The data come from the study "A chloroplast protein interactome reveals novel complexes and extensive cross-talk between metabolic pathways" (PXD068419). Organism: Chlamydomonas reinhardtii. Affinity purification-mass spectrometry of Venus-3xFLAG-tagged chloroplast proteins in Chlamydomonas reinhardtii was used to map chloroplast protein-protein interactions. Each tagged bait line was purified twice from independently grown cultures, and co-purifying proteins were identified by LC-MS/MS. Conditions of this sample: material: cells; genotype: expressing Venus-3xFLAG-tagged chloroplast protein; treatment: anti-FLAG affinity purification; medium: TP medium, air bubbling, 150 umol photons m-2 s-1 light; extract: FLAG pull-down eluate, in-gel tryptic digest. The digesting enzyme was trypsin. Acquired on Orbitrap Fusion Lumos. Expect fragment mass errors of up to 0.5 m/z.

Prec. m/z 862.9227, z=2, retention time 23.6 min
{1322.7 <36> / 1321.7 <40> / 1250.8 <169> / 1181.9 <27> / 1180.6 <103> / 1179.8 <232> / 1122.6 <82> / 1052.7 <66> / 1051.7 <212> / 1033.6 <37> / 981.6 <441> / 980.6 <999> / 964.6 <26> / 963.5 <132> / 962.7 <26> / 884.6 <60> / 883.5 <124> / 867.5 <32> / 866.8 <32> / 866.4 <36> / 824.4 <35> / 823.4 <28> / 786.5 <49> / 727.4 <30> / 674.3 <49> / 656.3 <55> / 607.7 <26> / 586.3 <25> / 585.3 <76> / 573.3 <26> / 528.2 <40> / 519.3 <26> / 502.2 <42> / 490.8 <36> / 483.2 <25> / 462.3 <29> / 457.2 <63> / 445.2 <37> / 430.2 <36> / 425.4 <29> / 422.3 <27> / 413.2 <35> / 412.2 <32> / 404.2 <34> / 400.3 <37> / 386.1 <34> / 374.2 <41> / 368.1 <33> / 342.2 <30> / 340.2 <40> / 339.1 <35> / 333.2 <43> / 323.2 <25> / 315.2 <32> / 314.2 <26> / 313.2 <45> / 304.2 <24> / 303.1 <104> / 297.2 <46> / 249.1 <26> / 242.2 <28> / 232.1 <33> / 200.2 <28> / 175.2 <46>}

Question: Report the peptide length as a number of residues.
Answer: 19 residues in total.

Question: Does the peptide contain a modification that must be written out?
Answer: Yes, it carries carbamidomethylation on C3.

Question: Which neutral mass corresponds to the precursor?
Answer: Computed: 1723.831 Da. Method: (m/z − 1.00728) × 2.

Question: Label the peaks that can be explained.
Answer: 175.2 (y1), 304.2 (y2), 462.3 (y4), 786.5 (y8), 883.5 (y9), 980.6 (y10), 490.8 (y10²⁺), 1051.7 (y11), 1122.6 (y12), 1179.8 (y13), 1250.8 (y14), 1321.7 (y15), 333.2 (b3), 404.2 (b4), 674.3 (b8), 445.2 (y4-NH3), 963.5 (y10-NH3), 1033.6 (y11-H2O), 315.2 (b3-H2O), 386.1 (b4-H2O), 457.2 (b5-H2O), 528.2 (b6-H2O), 585.3 (b7-H2O), 656.3 (b8-H2O), 727.4 (b9-H2O), 824.4 (b10-H2O), 884.6 (y9 M+1), 964.6 (y10-NH3 M+1), 981.6 (y10 M+1), 1052.7 (y11 M+1), 1180.6 (y13 M+1)

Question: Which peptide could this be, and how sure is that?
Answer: {"TAC(+57.02)AAAGAAPPPGAVSAER": "99%"}

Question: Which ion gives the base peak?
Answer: The identity of the m/z 980.6 peak is y10: the last 10 residues (PPPGAVSAER), charge 1+.

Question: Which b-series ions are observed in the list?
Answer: b3, b4 and b8.